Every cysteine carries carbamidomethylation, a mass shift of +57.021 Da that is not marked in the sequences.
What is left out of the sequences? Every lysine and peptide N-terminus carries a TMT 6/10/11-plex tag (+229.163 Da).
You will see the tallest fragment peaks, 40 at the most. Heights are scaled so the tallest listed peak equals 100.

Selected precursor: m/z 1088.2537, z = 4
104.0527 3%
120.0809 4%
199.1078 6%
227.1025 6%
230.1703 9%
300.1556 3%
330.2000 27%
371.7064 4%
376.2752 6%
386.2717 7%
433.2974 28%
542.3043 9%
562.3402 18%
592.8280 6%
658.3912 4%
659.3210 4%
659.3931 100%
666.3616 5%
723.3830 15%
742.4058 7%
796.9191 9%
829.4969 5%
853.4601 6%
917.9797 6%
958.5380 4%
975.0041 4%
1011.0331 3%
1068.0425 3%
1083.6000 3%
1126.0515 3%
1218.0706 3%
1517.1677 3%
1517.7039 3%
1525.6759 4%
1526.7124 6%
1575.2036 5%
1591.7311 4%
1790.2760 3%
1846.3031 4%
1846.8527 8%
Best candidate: RPSGDVLETFNFLENADDS(ph)DEEENDMIEGIPEGK
Confidence: 99%
Modifications: phosphorylation on S19; Precursor mass error: +5.6 ppm; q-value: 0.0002; Protein match: Striatin-3 (Strn3, P58405); Protein positions: 237-270; Species: Rattus norvegicus; Order taken from the database: P2-D5, V6-E8, A16-D17, D18-I27, G29-I30
Peaks accounted for:
immonium M: 104.0527
immonium F: 120.0809
int PE-CO: 199.1078
int PE: 227.1025
intact tag: 230.1703
int IEG: 300.1556
y4++: 330.2000
b5++: 371.7064
y1+: 376.2752
b1+: 386.2717
y2+: 433.2974
b8++: 542.3043
y3+: 562.3402
b9++: 592.8280
y4+: 659.3931
b10++: 666.3616
b11++: 723.3830
b5+: 742.4058
b12++: 796.9191
y6+: 829.4969
b13++: 853.4601
b14++: 917.9797
y7+: 958.5380
b15++: 975.0041
b17++: 1068.0425
b8+: 1083.6000
b25-H3PO4++: 1525.6759
b30++: 1846.3031

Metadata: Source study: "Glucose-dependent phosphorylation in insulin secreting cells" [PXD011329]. This one is from Rattus norvegicus. Sample details: strain: INS-1E; material: cell lysate; medium: Krebs-Ringer bicarbonate HEPES buffer; extract: TiO2 phosphopeptide-enriched; multiplexed conditions: high glucose 16.7 mM and low glucose 2.5 mM at 5, 30 and 60 min. Cleaved with trypsin. These spectra were measured on LTQ Orbitrap Elite.